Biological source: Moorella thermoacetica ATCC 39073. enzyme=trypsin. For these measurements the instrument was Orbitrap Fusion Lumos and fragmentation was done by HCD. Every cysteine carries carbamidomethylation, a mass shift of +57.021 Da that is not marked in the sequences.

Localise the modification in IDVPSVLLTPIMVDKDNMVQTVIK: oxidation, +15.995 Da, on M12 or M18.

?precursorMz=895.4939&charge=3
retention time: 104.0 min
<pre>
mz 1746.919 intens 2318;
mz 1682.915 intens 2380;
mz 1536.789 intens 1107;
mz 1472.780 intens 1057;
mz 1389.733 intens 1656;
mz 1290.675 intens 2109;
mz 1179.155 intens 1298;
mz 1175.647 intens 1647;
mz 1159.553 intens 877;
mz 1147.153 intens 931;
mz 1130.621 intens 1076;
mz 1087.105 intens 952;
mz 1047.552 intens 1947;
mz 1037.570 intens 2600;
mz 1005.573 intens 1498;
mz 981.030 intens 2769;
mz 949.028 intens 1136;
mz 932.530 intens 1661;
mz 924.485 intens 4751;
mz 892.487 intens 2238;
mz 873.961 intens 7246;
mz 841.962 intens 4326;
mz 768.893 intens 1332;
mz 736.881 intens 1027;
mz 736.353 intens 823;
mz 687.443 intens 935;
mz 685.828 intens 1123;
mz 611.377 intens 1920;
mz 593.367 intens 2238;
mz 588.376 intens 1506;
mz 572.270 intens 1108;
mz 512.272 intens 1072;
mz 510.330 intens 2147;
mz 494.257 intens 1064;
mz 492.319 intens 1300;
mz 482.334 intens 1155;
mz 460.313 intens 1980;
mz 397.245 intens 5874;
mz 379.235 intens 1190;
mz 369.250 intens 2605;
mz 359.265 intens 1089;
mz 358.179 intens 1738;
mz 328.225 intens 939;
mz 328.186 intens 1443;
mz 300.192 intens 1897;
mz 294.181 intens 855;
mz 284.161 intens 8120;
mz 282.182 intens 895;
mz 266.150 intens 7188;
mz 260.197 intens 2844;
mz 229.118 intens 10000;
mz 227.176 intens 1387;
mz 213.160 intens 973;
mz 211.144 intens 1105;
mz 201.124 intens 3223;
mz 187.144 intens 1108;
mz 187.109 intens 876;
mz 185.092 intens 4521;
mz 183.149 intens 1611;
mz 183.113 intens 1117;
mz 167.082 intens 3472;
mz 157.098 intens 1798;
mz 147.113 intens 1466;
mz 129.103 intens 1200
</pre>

site: M12 | peptide: IDVPSVLLTPIM(ox)VDKDNMVQTVIK. Putting the modification on M12 matches y8 at 932.530, y9 at 1047.552 and y11 at 1290.675; putting it on M18 does not.

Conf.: very high
Peak identities: 229.118: b2; 284.161: int(VPS); 873.961: y15++; 266.150: int(VPS-H2O); 397.245: int(PSVL); 924.485: y16++; 185.092: int(PS); 841.962: y15-CH4SO++; 167.082: int(PS-H2O); 201.124: a2; 260.197: y2; 981.030: y17++; 1037.570: y18++; 1682.915: y15-CH4SO; 1746.919: y15; 892.487: y16-CH4SO++; 510.330: int(PSVLL); 1290.675: y11; 460.313: y4; 1047.552: y9; 611.377: int(PSVLLT); 300.192: a3; 157.098: int(PS-CO); 358.179: int(PIM(ox)); 932.530: y8; 1389.733: y12; 1175.647: y10; 183.149: int(PI-CO); 588.376: y5; 1005.573: y18-CH4SO++; 147.113: y1; 328.186: b3; 227.176: int(LL); 768.893: y13++; 1179.155: y21++; 129.103: y1-H2O; 949.028: y17-CH4SO++; 1536.789: y13; 211.144: int(PI); 359.265: y3; 1130.621: y20++; 512.272: b5; 494.257: b5-H2O; 1472.780: y13-CH4SO; 213.160: int(VL); 1087.105: y19++; 328.225: int(LLT); 687.443: y6; 1147.153: y21-CH4SO++; 187.109: int(SV)